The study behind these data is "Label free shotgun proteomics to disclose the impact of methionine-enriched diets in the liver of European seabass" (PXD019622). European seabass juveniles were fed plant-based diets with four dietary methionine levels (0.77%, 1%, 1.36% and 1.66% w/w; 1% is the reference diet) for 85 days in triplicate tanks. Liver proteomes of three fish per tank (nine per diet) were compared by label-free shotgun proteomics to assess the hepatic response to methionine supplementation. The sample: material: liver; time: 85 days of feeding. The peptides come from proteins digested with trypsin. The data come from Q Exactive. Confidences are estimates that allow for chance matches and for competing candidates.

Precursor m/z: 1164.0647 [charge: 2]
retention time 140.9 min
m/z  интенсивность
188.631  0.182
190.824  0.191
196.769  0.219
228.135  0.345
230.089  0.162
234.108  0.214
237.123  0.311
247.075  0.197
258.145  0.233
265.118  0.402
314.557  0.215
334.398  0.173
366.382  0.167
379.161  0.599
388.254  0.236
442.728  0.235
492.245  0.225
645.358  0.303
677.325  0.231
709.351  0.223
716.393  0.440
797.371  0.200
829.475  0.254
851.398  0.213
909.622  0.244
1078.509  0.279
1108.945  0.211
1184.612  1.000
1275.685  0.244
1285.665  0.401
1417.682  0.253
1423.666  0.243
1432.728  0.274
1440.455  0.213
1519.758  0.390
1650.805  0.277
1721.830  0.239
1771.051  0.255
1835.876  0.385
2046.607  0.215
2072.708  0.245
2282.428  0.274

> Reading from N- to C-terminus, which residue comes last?
Lysine, K.

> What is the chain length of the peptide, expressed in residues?
Peptide length = 20 residues.

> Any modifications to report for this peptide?
No.

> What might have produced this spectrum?
TYNINAMSFTPEELAQELQK (99%)

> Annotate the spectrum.
m/z 228.135: internal-NI
m/z 237.123: a2
m/z 258.145: y2-17
m/z 265.118: b2
m/z 379.161: b3
m/z 388.254: y3
m/z 492.245: b4
m/z 645.358: y5
m/z 677.325: b6
m/z 716.393: y6
m/z 829.475: y7
m/z 1184.612: y10
m/z 1285.665: y11
m/z 1432.728: y12
m/z 1519.758: y13
m/z 1650.805: y14
m/z 1721.830: y15
m/z 1835.876: y16

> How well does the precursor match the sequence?
Against the calculated m/z of 1164.0648, the error is -0.1 ppm.